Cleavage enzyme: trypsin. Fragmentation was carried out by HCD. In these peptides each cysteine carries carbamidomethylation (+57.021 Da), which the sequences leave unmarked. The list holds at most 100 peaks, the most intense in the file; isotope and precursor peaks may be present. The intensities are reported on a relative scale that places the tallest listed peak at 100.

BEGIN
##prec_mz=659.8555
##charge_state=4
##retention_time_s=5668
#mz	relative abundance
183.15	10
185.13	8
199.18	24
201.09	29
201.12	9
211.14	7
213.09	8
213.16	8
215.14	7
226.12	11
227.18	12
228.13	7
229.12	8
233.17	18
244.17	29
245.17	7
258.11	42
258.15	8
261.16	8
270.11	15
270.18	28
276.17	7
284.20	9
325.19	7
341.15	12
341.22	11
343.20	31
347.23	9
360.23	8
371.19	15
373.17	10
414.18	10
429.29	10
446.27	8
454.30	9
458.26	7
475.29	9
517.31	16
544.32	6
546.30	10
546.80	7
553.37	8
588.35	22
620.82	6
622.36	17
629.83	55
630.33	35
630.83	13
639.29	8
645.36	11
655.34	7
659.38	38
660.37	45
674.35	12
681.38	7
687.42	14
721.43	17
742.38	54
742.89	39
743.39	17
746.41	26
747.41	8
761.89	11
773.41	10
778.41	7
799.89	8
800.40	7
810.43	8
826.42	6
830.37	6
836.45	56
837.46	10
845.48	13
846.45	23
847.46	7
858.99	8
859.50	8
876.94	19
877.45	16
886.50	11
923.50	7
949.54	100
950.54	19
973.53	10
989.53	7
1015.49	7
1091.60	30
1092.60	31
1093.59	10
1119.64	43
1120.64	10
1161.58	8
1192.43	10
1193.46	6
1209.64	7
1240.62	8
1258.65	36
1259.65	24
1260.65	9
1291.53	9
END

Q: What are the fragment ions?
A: y2 +PK = 244.17 | y4 +GK = 429.29 | y5 +D = 544.32 | y6 +T = 645.36 | y7 +T = 746.41 | y8 +V = 845.48 | y9 +Q = 973.53 | y9^3 = 325.19 | y11 +GM = 1161.58 | y12 +P = 1258.65 | y12^2 = 629.83 | y15^2 +PGA = 742.38 | y16^2 +D = 799.89 | b3 +GVL = 270.18 | b5 +IA = 454.30 | b6 +V = 553.37 | y12-18 = 1240.62 | y12-18^2 = 620.82 | precursor-18^4 = 655.34 | int(PGA) = 226.12 | int(TGV) = 258.15 | int(DPG) = 270.11 | int(IAV) = 284.20 | int(DPGA) = 341.15 | int(DTGV) = 373.17 | int(PGMQ) = 414.18 | y2+i = 245.17 | y12^2+i = 630.33 | y12^2+2i = 630.83 | y15^2+i = 742.89 | y15^2+2i = 743.39 | y7+i = 747.41 | y16^2+i = 800.40 | y12+i = 1259.65 | y12+2i = 1260.65

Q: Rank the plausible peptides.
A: GVLIAVLDTGVDPGAPGMQVTTDGKPK 99%
Likely also present: AEGILDVFQTVK (2+, m/z 660.36): b2 = 201.09 | b3 = 258.11 | y3 = 347.23 | b4 = 371.19 | y4 = 475.29 | y5 = 622.36 | y6 = 721.43 | y7 = 836.45 | y8 = 949.54 | y10 = 1119.64